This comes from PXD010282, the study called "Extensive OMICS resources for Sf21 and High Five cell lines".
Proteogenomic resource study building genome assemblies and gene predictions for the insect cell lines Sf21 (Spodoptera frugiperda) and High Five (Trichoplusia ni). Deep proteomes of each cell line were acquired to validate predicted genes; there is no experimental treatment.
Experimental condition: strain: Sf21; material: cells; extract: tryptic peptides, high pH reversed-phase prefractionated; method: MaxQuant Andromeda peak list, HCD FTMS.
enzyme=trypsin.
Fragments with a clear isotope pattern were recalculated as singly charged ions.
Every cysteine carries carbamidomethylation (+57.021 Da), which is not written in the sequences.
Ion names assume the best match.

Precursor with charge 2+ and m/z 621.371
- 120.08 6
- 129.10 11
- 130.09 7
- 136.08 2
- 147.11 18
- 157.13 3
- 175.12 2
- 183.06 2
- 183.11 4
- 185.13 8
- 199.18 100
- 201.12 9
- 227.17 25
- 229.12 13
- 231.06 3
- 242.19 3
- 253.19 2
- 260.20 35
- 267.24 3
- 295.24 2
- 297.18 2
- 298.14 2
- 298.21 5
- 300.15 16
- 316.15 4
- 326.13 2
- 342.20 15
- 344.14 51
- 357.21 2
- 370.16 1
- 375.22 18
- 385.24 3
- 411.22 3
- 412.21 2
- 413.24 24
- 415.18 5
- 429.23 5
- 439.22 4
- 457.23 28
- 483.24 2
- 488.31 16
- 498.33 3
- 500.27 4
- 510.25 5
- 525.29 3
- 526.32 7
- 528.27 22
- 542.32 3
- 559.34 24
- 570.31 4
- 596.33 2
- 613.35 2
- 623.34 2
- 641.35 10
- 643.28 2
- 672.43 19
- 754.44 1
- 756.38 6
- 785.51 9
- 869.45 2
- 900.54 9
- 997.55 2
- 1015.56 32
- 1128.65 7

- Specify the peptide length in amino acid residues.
  Residues: 11.

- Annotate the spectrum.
  a2 at 199.18, int LDD at 344.14, y2 at 260.20, y9 at 1015.56, b4 at 457.23, b2 at 227.17, y5 at 559.34, int DLLA at 413.24, y6 at 672.43, y3 at 375.22, y1 at 147.11, y4 at 488.31, int ALD at 300.15, b3 at 342.20, int LD at 229.12, y1-H2O at 129.10, int LD-CO at 201.12, y8 at 900.54, y7 at 785.51, int LA at 185.13, y10 at 1128.65, y1-NH3 at 130.09, a4 at 429.23, int LLA at 298.21, b4-H2O at 439.22, b5 at 570.31, y5-NH3 at 542.32, int DD at 231.06, y2-H2O at 242.19, int LA-CO at 157.13, y9-H2O at 997.55, y3-H2O at 357.21, b7 at 754.44

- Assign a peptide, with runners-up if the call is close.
  LLDDLLALDIK
Assignment confidence: 0.99